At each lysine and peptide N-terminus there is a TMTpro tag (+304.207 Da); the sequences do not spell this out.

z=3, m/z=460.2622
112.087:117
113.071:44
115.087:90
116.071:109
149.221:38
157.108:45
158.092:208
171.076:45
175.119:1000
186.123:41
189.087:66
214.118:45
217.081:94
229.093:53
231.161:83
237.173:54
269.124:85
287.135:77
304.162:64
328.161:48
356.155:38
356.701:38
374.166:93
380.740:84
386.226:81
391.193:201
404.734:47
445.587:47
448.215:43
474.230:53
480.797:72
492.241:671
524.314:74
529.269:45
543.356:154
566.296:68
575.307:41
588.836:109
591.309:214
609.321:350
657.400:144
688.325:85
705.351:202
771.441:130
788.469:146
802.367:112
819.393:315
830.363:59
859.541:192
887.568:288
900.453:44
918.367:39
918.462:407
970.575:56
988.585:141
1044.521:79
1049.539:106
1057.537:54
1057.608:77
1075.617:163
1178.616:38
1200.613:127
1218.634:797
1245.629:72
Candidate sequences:
#1 RVNNVTSER	0.99
Mods: only the fixed ones | Calculated mass: 1377.7649 Da | Precursor error: -0.1 ppm | Intensity explained: 62% | Bond coverage: 8 of 8 | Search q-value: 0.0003 | Protein match: Nebulin (Neb, A0A571BF58) | Residues: 5735-5743 | Taxon: Mus musculus | Order not fixed by the main ion series: none
Assignments: y1+ = 175.119, y2+ = 304.162, y3+ = 391.193, y4+ = 492.241, y5+ = 591.309, y6+ = 705.351, y7+ = 819.393, y8+ = 918.462, b1++ = 231.161, b4+ = 788.469, b6+ = 988.585, b7+ = 1075.617, y1-H2O+ = 157.108, y1-NH3+ = 158.092, y2-NH3+ = 287.135, y3-NH3+ = 374.166, y4-H2O+ = 474.230, y6-NH3+ = 688.325, y7-NH3+ = 802.367, y8-H2O+ = 900.453, b2-NH3+ = 543.356, b3-NH3+ = 657.400, b4-NH3+ = 771.441, b4-NH3++ = 386.226, b6-H2O+ = 970.575, b7-H2O+ = 1057.608, TS-H2O internal = 171.076, VN-CO internal = 186.123, TS internal = 189.087, VN internal = 214.118, SE internal = 217.081, NN internal = 229.093, VNN internal = 328.161, imm R-NH3 = 112.087

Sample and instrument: The sample was taken from Mus musculus. Proteomic atlas of aging across eight mouse tissues (aorta, brain, heart, kidney, liver, lung, gastrocnemius muscle, abdominal skin) from male mice aged 6, 15, 24 and 30 months, with 4 biological replicates per age. Whole-tissue lysates and, for five tissues, a low-soluble protein-enriched fraction were analysed with TMT16plex labelling, so each multiplexed run combines all ages. Sample conditions: strain: C57BL/6J; genotype: wild type; mixed in run: ages 6, 15, 24 and 30 months. Digested with trypsin. Acquisition was done on Orbitrap Fusion Lumos.